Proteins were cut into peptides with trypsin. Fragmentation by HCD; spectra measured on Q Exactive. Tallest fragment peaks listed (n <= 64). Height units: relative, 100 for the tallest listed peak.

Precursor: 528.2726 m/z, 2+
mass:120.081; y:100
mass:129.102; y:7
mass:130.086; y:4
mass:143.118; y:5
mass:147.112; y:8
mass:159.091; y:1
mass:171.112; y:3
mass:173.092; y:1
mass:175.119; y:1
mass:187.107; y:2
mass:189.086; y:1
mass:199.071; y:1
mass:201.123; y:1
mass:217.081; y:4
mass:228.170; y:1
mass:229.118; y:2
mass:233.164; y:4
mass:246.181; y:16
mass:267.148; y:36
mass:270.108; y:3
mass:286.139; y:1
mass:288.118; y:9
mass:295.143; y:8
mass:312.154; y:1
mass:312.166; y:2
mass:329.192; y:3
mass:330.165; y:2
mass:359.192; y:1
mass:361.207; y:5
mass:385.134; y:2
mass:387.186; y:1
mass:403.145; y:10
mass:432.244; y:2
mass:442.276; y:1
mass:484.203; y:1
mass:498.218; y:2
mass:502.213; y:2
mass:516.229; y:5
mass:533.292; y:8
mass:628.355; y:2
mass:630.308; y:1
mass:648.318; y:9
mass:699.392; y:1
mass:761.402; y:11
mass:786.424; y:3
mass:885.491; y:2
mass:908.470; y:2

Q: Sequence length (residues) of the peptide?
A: 9 residues in total.

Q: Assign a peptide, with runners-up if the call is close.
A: FFIDTADVK (almost certain)

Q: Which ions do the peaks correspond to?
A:
m/z 147.112: y1
m/z 246.181: y2
m/z 361.207: y3
m/z 432.244: y4
m/z 533.292: y5
m/z 267.148: y5++
m/z 648.318: y6
m/z 761.402: y7
m/z 908.470: y8
m/z 295.143: b2
m/z 129.102: y1-H2O
m/z 130.086: y1-NH3
m/z 228.170: y2-H2O
m/z 630.308: y6-H2O
m/z 173.092: internal TA
m/z 189.086: internal DT-CO
m/z 199.071: internal DT-H2O
m/z 201.123: internal ID-CO
m/z 217.081: internal DT
m/z 229.118: internal ID
m/z 270.108: internal DTA-H2O
m/z 286.139: internal ADV
m/z 288.118: internal DTA
m/z 312.154: internal IDT-H2O
m/z 330.165: internal IDT
m/z 387.186: internal TADV
m/z 403.145: internal DTAD
m/z 120.081: imm. F

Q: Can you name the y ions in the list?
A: y1, y2, y3, y4, y5, y6, y7 and y8.

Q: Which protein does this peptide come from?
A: Probable transaldolase (fsaA, Q1Q794, Kuenenia stuttgartiensis), residues 3 to 11 (not unique: other genes encoding it, 1).